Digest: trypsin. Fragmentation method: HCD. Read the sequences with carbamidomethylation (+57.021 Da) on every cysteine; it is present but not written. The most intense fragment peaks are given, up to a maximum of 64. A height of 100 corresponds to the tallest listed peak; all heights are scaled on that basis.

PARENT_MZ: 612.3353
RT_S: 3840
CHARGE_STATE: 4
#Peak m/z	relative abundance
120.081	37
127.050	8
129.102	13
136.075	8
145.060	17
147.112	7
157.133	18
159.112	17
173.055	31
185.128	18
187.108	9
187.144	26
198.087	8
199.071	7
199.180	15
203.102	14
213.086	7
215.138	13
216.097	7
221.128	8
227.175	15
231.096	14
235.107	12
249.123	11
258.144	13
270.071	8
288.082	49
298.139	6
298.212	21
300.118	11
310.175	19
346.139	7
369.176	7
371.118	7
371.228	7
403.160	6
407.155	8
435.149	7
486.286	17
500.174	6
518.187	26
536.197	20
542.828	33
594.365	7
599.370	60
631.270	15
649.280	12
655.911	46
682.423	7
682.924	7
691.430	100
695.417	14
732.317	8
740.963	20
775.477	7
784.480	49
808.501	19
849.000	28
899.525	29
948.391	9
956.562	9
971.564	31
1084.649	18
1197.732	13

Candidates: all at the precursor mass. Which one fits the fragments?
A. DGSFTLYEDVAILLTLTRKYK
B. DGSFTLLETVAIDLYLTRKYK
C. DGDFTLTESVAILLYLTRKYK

Candidate C, DGDFTLTESVAILLYLTRKYK.

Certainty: very strong
Identified fragments:
- 147.112: y1
- 310.175: y2
- 594.365: y4
- 695.417: y5
- 808.501: y6
- 971.564: y7
- 486.286: y7(2+)
- 1084.649: y8
- 542.828: y8(2+)
- 1197.732: y9
- 599.370: y9(2+)
- 655.911: y10(2+)
- 691.430: y11(2+)
- 740.963: y12(2+)
- 784.480: y13(2+)
- 849.000: y14(2+)
- 899.525: y15(2+)
- 173.055: b2
- 288.082: b3
- 435.149: b4
- 536.197: b5
- 649.280: b6
- 129.102: y1-H2O
- 682.423: y11-H2O(2+)
- 775.477: y13-H2O(2+)
- 270.071: b3-H2O
- 518.187: b5-H2O
- 631.270: b6-H2O
- 732.317: b7-H2O
- 948.391: b9-H2O
- 145.060: a2
- 407.155: a4
- 157.133: internal AI-CO
- 159.112: internal SV-CO
- 185.128: internal AI
- 187.108: internal SV
- 187.144: internal TL-CO
- 199.180: internal IL-CO
- 203.102: internal TE-CO
- 213.086: internal TE-H2O
- 215.138: internal TL
- 221.128: internal FT-CO
- 227.175: internal IL
- 231.096: internal TE
- 249.123: internal FT
- 258.144: internal SVA
- 298.212: internal AIL
- 371.228: internal SVAI
- 120.081: Imm-F
- 136.075: Imm-Y
- 682.924: y11-H2O(2+) 13C